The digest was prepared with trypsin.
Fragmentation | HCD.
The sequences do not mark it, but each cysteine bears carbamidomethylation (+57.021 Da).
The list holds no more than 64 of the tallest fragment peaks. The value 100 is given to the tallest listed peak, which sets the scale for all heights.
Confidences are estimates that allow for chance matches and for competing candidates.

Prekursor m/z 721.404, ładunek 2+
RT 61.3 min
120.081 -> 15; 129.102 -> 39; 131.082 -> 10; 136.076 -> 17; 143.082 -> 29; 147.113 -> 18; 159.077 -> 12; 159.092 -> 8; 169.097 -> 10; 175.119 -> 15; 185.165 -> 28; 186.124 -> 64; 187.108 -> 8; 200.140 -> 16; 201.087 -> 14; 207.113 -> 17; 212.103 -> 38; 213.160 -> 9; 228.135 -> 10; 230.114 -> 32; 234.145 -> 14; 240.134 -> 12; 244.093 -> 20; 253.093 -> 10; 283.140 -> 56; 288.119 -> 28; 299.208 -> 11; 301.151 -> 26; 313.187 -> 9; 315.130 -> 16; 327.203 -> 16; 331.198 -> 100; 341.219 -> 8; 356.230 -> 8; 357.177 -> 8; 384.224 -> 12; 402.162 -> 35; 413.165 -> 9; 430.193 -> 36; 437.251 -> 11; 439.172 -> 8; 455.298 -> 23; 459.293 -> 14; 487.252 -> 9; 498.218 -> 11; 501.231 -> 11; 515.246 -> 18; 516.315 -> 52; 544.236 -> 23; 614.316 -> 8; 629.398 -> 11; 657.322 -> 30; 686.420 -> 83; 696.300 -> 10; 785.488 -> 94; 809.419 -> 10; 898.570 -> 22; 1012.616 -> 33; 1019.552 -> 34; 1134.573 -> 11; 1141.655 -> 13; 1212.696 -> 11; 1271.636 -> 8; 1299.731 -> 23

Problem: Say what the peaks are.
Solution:
* 147.11 = y1+ +K
* 234.15 = y2+ +S
* 331.20 = y3+ +P
* 459.29 = y4+ +K
* 516.32 = y5+ +G
* 629.40 = y6+ +I
* 686.42 = y7+ +G
* 785.49 = y8+ +V
* 898.57 = y9+ +I
* 1012.62 = y10+ +N
* 1141.66 = y11+ +E
* 1212.70 = y12+ +A
* 1299.73 = y13+ +S
* 143.08 = b1+ +(+43.01)-V
* 230.11 = b2+ +S
* 301.15 = b3+ +A
* 430.19 = b4+ +E
* 544.24 = b5+ +N
* 657.32 = b6+ +I
* 129.10 = y1-H2O+
* 313.19 = y3-H2O+
* 212.10 = b2-H2O+
* 283.14 = b3-H2O+
* 131.08 = internal-SA-CO
* 159.08 = internal-SA
* 185.17 = internal-IV-CO
* 186.12 = internal-GK
* 200.14 = internal-NI-CO
* 201.09 = internal-AE
* 213.16 = internal-IV
* 228.14 = internal-NI
* 244.09 = internal-EN
* 288.12 = internal-SAE
* 299.21 = internal-IGK
* 315.13 = internal-AEN
* 327.20 = internal-NIV
* 356.23 = internal-GIGK
* 357.18 = internal-ENI
* 384.22 = internal-NIVG
* 402.16 = internal-SAEN

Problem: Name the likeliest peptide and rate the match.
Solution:
  (+43.01)-VSAENIVGIGKPSK (confidence 99%)